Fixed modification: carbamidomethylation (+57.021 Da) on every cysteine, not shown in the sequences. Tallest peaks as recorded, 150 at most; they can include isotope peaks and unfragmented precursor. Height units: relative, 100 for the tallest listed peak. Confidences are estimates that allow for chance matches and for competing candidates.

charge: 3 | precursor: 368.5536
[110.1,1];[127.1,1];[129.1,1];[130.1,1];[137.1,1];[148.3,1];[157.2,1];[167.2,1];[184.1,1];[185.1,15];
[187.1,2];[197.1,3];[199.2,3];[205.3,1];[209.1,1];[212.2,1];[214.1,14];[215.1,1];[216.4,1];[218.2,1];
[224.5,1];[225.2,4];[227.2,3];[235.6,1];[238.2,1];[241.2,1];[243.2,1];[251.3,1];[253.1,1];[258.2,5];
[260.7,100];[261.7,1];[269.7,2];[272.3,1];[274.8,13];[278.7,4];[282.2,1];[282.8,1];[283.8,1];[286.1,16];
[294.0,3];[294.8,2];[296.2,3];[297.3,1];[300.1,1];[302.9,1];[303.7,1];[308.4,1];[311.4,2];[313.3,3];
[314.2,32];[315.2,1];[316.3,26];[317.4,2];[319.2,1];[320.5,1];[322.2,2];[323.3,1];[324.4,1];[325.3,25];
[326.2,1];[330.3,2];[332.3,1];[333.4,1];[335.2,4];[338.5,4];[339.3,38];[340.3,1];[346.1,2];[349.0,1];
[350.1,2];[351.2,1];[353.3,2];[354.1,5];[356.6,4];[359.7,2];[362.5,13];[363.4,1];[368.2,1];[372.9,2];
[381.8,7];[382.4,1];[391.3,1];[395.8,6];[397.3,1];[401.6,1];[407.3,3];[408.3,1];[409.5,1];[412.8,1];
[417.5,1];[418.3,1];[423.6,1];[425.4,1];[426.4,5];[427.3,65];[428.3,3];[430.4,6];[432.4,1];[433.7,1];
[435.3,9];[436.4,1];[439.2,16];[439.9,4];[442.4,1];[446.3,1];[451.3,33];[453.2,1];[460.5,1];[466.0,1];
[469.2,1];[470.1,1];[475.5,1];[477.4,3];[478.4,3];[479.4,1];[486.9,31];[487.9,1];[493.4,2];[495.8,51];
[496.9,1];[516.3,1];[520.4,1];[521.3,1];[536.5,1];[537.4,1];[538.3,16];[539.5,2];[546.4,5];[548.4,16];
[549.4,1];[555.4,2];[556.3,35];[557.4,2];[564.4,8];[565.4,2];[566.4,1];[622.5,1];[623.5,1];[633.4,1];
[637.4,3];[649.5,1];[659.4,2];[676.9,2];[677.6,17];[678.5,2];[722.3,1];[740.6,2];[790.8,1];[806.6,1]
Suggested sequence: LLHAIELER(+10)
Estimated probability: 0.99
PTMs: a heavy SILAC label on R9
Backbone bonds with an ion: 7 of 8
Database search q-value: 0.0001
From protein: 6-phosphogluconate dehydrogenase, decarboxylating (NWMN_2201, A0A0H3KID5)
Residues: 233-241
Organism: Staphylococcus aureus
Stretches of unproven order: H3-A4
Marked peaks:
427.3,y3
495.8,y8(2+)
339.3,b6(2+)
556.3,y4
451.3,b8-H2O(2+)
314.2,y2
486.9,y8-H2O(2+)
439.2,y7(2+)
548.4,b5
538.3,y4-H2O
185.1,y1
214.1,y3(2+)
274.8,b5(2+)
435.3,b4
395.8,b7(2+)
335.2,y5(2+)
278.7,y4(2+)
199.2,a2
296.2,y2-H2O
227.2,b2
428.3,y3 13C
557.4,y4 13C
539.5,y4-H2O 13C
549.4,b5 13C
436.4,b4 13C

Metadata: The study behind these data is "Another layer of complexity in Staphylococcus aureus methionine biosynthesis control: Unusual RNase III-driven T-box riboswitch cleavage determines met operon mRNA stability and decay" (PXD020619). Sample origin: Staphylococcus aureus subsp. aureus str. Newman. The protease used was trypsin. MS2 fragmentation method: CID. Fragment m/z values are accurate only to about 0.5.